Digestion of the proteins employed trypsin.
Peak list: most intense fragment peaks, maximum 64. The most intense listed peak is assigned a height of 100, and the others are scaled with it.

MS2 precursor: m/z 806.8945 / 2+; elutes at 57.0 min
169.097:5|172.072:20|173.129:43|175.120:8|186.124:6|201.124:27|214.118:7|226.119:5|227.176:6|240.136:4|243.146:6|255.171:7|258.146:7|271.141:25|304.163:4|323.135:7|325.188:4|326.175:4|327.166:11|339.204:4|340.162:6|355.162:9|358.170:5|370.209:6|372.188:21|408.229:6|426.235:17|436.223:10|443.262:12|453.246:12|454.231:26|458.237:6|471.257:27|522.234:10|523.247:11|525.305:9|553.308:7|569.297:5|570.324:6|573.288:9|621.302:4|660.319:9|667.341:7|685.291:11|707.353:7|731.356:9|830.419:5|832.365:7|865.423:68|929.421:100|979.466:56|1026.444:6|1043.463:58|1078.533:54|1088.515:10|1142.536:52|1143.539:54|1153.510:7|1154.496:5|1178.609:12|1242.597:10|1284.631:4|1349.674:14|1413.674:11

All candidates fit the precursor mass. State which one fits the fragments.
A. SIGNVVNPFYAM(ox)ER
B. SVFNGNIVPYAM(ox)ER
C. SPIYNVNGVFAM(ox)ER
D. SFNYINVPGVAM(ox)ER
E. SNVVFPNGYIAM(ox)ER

Answer: A, SIGNVVNPFYAM(ox)ER.

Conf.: firm, 99%
What each peak is: 175.12 -> y1, 304.16 -> y2, 522.23 -> y4, 685.29 -> y5, 832.37 -> y6, 929.42 -> y7, 1043.46 -> y8, 1142.54 -> y9, 621.30 -> y10^2, 201.12 -> b2, 258.15 -> b3, 372.19 -> b4, 471.26 -> b5, 570.32 -> b6, 458.24 -> y4-64, 865.42 -> y7-64, 979.47 -> y8-64, 1026.44 -> y8-17, 1078.53 -> y9-64, 240.14 -> b3-18, 355.16 -> b4-17, 453.25 -> b5-18, 454.23 -> b5-17, 667.34 -> b7-17, 173.13 -> a2, 443.26 -> a5, 172.07 -> int GN, 186.12 -> int NV-28, 214.12 -> int NV, 271.14 -> int GNV, 370.21 -> int GNVV, 1143.54 -> y9 M+1